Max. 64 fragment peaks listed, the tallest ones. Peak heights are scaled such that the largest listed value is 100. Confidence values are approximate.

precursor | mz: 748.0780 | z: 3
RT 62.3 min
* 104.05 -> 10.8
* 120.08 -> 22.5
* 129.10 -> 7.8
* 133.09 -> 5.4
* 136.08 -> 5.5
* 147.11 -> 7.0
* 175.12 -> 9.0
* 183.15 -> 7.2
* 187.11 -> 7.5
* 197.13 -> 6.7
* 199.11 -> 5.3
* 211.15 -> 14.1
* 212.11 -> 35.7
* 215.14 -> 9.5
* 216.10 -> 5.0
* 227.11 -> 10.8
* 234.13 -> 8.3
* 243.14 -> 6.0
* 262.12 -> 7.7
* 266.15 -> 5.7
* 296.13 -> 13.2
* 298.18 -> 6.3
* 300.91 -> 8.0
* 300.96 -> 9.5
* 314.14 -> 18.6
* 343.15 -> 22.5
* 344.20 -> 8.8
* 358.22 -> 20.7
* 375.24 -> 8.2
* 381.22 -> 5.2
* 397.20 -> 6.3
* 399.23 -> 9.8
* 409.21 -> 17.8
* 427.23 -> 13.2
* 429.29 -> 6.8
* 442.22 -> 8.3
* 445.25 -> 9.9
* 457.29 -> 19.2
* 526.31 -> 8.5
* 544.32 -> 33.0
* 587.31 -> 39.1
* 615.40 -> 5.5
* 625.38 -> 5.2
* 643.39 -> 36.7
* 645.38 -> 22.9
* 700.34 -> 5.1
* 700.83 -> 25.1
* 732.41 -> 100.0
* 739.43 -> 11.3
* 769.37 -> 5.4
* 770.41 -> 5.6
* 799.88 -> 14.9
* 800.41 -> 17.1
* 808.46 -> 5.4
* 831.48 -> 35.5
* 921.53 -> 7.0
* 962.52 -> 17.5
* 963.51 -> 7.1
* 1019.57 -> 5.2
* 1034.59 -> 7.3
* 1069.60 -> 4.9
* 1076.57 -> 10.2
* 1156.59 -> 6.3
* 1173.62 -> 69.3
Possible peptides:
1) VSPLFVPESIPNMVSGNVSLR, high
Modifications: none | Formula: C100H164N26O30S | Calculated monoisotopic mass: 2241.1827 Da | Backbone bonds with an ion: 11 of 20 | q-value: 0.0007 | Order not fixed by the main ion series: V1-S2, P3-F5, P7-I10, G16-V18, S19-L20
Labelled peaks:
| m/z | ion |
|---|---|
| 104.05 | immonium M |
| 120.08 | immonium F |
| 175.12 | y1 |
| 183.15 | internal PL-CO |
| 187.11 | b2 |
| 197.13 | internal VP |
| 199.11 | internal PE-CO |
| 211.15 | internal PL |
| 212.11 | internal PN |
| 227.11 | internal PE |
| 266.15 | b3-H2O |
| 296.13 | internal PES-H2O |
| 298.18 | internal SPL |
| 314.14 | internal PES |
| 343.15 | internal PNM |
| 344.20 | internal FVP |
| 358.22 | internal PLF |
| 375.24 | y3 |
| 427.23 | internal PESI |
| 442.22 | internal PNMV |
| 445.25 | internal SPLF |
| 457.29 | internal PLFV |
| 526.31 | b5-H2O |
| 544.32 | b5 |
| 587.31 | y11^2 |
| 615.40 | a6 |
| 625.38 | b6-H2O |
| 643.39 | b6 |
| 645.38 | y6 |
| 732.41 | y7 |
| 800.41 | y15^2 |
| 831.48 | y8 |
| 962.52 | y9 |
| 1069.60 | b10 |
| 1076.57 | y10 |
| 1156.59 | y11-NH3 |
| 1173.62 | y11 |

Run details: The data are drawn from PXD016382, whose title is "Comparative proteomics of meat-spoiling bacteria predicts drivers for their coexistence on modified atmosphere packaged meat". Sample conditions: material: bacterial cells; medium: meat simulation medium; time: exponential growth phase. Proteolysis was carried out with trypsin. MS/MS on Q Exactive HF-X, fragmentation by HCD.